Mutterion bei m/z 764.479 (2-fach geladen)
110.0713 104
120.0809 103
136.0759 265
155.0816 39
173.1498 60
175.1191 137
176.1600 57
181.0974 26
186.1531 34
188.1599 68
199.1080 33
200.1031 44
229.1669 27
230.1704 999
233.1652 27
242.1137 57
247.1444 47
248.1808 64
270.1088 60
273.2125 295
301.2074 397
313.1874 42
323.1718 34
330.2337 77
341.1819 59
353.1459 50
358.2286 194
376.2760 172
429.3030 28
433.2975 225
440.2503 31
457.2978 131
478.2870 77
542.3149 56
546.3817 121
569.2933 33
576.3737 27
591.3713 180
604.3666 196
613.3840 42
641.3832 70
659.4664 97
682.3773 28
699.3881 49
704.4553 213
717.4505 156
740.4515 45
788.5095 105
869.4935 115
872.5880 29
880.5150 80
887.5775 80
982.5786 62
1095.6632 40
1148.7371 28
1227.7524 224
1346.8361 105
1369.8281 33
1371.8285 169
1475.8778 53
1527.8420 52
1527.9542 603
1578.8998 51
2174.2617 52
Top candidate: [+229.1629]-APGSVVELLGK[+229.1629] (99%)
Modified residues: a TMT 6/10/11-plex tag on the N-terminus and a TMT 6/10/11-plex tag on K11
Intensity explained: 54%
From protein: Phenylalanine--tRNA ligase, mitochondrial (FARS2, O95363)
Location: 46-56
Taxon: Homo sapiens
Ions assigned: y1 at 376.28 | y2 at 433.30 | y3 at 546.38 | y4 at 659.47 | y5 at 788.51 | y6 at 887.58 | y10 at 1227.75 | b1 at 301.21 | b4 at 542.31 | b5 at 641.38 | b6 at 740.45 | b7 at 869.49 | b8 at 982.58 | b9 at 1095.66 | a1 at 273.21 | a5 at 613.38 | p at 1527.95 | internal PGS at 242.11 | internal PGSV at 341.18 | internal PGSVV at 440.25 | internal PGSVVE at 569.29 | tag ion at 230.17

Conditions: Taxon: Homo sapiens. Sample details: material: esophageal biopsy; multiplexed: Barrett's esophagus, paired adjacent normal and non-Barrett's control biopsies. Enzyme used for proteolysis: trypsin. Instrument | Q Exactive HF-X. Processing: isotope clusters collapsed and converted to charge 1; other peaks left as measured.